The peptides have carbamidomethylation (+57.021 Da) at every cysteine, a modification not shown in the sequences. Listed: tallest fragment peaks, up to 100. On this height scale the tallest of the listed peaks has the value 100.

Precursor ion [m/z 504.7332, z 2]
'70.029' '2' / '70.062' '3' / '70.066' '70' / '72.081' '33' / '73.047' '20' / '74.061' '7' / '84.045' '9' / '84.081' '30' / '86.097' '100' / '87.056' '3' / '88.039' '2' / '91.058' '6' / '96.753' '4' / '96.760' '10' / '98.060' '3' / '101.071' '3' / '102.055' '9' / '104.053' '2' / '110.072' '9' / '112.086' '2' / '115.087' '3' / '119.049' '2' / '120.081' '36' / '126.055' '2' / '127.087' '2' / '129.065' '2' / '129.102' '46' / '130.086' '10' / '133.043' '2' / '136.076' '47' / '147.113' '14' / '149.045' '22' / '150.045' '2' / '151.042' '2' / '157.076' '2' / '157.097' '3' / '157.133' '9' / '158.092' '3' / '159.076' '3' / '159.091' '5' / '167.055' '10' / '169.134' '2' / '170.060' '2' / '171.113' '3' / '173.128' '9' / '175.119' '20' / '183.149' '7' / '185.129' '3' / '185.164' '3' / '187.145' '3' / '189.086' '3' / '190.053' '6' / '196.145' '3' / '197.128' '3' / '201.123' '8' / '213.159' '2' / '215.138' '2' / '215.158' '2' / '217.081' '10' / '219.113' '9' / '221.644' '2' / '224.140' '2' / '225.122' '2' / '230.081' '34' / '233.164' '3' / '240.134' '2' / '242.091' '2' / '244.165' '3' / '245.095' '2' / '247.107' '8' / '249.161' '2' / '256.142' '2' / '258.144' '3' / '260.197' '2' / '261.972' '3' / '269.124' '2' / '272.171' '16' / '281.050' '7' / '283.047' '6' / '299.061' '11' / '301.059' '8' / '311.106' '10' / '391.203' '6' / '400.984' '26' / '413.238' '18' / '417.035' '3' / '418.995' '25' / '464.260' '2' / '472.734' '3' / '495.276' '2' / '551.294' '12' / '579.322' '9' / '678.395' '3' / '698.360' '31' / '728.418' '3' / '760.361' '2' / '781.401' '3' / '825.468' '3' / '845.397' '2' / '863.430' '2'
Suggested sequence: YM[Oxidation]FSAAFR
Assignment confidence: 99%
Explained intensity: 19%; Backbone bonds with an ion: 5 of 7; Protein match: Large ribosomal subunit protein eL21 (TRIADDRAFT_37276, B3RMF8); Residues: 13-20; Order not fixed by the main ion series: A5-F7
Ion assignments: M immonium 104.053, R-NH3 immonium 112.086, F immonium 120.081, Y immonium 136.076, y1-NH3 158.092, y1 175.119, b2-CH4SO 247.107, b2 311.106, y4 464.260, prec-CH4SO++ 472.734, y5 551.294, y6 698.360, y7-CH4SO 781.401, y7 845.397

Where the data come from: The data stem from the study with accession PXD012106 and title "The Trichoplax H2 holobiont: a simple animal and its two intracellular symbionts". Organism: Trichoplax sp. H2. The proteins had been digested by trypsin. Peptides were fragmented with HCD and the spectra were recorded on Q Exactive.